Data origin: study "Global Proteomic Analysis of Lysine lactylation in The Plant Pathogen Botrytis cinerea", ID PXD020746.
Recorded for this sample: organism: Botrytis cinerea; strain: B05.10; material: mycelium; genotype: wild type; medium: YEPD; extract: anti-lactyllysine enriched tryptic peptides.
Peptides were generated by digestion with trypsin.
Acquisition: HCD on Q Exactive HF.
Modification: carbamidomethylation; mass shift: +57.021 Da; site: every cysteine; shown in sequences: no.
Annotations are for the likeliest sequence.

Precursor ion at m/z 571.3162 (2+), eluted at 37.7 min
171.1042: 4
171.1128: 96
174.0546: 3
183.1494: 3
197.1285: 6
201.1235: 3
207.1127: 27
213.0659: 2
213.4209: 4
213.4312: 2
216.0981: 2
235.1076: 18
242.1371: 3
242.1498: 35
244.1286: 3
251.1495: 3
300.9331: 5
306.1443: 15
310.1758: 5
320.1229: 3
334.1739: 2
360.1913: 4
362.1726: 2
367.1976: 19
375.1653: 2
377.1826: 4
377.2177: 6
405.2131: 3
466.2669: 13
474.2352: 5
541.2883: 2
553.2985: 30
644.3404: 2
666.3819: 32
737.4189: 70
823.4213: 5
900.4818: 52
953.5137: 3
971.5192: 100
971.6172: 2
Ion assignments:
* 171.1128 = b(2)
* 201.1235 = int(LS)
* 207.1127 = int(AY-CO)
* 235.1076 = int(AY)
* 242.1498 = b(3)
* 244.1286 = int(SVG)
* 306.1443 = int(AYA)
* 310.1758 = y(2)
* 334.1739 = int(VAY)
* 367.1976 = y(3)
* 377.2177 = a(4)
* 405.2131 = b(4)
* 466.2669 = y(4)
* 553.2985 = y(5)
* 666.3819 = y(6)
* 737.4189 = y(7)
* 900.4818 = y(8)
* 953.5137 = y(9)-H2O
* 971.5192 = y(9)
Proposed sequence: AVAYALSVGYK, probability 99%
Molecular formula: C54H84N12O15
Error: -0.1 ppm
Precursor neutral mass: 1140.618 Da
Residues the ladder does not order: A1-V2, Y10-K11